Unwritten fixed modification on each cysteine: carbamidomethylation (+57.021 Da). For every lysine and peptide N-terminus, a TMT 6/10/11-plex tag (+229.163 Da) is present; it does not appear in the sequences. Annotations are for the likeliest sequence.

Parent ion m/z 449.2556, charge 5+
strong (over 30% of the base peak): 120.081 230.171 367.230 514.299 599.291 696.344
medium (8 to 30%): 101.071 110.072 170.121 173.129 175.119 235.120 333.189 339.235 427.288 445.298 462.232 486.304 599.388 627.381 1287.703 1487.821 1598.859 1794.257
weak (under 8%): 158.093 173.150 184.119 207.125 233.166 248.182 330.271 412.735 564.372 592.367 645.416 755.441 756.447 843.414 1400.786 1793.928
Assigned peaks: {"175.12": "y1 +R", "333.19": "y3 +SA", "462.23": "y4 +E", "599.29": "y5 +H", "696.34": "y6 +P", "843.41": "y7 +F", "1287.70": "y9 +SK", "1400.79": "y10 +L", "1487.82": "y11 +S", "367.23": "b1 +H", "184.12": "b1 2+", "514.30": "b2 +F", "627.38": "b3 +I", "755.44": "b4 +Q", "158.09": "y1-NH3", "1598.86": "y12-NH3", "412.74": "b5-H2O 2+", "339.24": "a1", "486.30": "a2", "599.39": "a3", "207.13": "int. PH-CO", "235.12": "int. PH", "427.29": "int. SK-H2O", "445.30": "int. SK", "592.37": "int. SKF", "645.42": "int. SLSK", "101.07": "imm(Q)", "110.07": "imm(H)", "120.08": "imm(F)", "230.17": "tag ion"}
Peptide call: HFIQSLSKFPHESAR 99%
PTMs: only the fixed ones
Chemical formula: C97[13C]8H162N26[15N]2O26
Calculated monoisotopic mass: 2241.2424 Da
Explained intensity: 90%
Bond coverage: 12 of 14
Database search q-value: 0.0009
Protein: Superkiller complex protein 3 (SKIC3, Q6PGP7)
Taxon: Homo sapiens
Order not fixed by the main ion series: S7-K8, S13-A14

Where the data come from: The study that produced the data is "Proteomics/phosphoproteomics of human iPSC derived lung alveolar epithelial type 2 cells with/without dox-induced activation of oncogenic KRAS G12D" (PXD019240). Sample: Homo sapiens. Recorded for this sample: strain: iPSC line with NKX2-1 GFP and SFTPC tdTomato reporters; material: iPSC-derived alveolar epithelial type 2 cells; genotype: doxycycline-inducible KRAS G12D in AAVS1; extract: whole proteome; tmt mix: doxycycline vs vehicle. The proteins had been digested by trypsin. Tandem mass spectra were obtained on Q Exactive HF-X. The software merged each recognised isotope cluster into one peak at charge 1.